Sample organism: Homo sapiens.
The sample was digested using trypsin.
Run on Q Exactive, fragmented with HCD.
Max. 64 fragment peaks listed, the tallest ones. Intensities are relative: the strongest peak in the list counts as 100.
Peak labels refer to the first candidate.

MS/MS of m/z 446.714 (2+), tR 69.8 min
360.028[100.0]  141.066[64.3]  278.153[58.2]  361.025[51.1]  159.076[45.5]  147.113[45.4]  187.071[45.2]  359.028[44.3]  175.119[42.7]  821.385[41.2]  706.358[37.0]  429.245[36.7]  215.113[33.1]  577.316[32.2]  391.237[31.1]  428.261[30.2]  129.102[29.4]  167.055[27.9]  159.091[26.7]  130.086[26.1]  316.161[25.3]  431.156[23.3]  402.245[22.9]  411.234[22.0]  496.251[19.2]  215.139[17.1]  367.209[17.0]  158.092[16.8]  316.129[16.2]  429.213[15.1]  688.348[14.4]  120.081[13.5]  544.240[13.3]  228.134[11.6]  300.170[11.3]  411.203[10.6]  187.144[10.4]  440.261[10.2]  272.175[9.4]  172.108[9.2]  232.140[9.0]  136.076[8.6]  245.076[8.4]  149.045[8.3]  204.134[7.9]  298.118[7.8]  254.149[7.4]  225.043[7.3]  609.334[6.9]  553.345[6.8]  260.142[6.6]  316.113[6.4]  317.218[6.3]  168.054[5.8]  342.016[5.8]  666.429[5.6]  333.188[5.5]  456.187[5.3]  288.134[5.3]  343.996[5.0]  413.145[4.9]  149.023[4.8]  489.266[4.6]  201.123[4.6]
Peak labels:
147.113	y1 +K
278.153	y2 +M
391.237	y3 +L
577.316	y4 +W
706.358	y5 +E
821.385	y6 +D
187.071	b2 +AD
316.113	b3 +E
129.102	y1-H2O
130.086	y1-NH3
260.142	y2-H2O
688.348	y5-H2O
159.076	a2
411.203	int(EWL-H2O)
413.145	int(DEW-H2O)
429.213	int(EWL)
431.156	int(DEW)
544.240	int(DEWL)
159.091	imm. W
Interpretation: ADEWLMK
Assignment confidence: 99%
Modifications: none; Explained intensity: 39%; Neutral mass: 891.413 Da; Order taken from the database: none